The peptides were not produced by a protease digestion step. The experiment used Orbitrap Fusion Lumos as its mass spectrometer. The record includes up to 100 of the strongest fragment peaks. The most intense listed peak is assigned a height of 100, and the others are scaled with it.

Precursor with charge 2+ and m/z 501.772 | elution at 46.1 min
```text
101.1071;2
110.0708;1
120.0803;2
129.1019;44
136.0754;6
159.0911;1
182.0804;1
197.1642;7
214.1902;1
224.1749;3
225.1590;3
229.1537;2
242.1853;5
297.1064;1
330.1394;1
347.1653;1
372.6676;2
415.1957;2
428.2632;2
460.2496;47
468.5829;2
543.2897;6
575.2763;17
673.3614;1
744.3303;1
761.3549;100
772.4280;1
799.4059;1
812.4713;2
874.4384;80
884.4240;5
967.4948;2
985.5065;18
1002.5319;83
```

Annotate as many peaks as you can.
a1 = 101.1071, W immonium = 159.0911, a2 = 214.1902, b2-H2O = 224.1749, b2-NH3 = 225.1590, b2 = 242.1853, y3-NH3 = 330.1394, y3 = 347.1653, y6-NH3²⁺ = 372.6676, int LWD = 415.1957, b3 = 428.2632, y4 = 460.2496, b4 = 543.2897, y5 = 575.2763, y6-NH3 = 744.3303, y6 = 761.3549, b6 = 812.4713, y7 = 874.4384, p = 1002.5319

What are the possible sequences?
KLWDIRDG
Confidence: 98%

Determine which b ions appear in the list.
b2, b3, b4 and b6.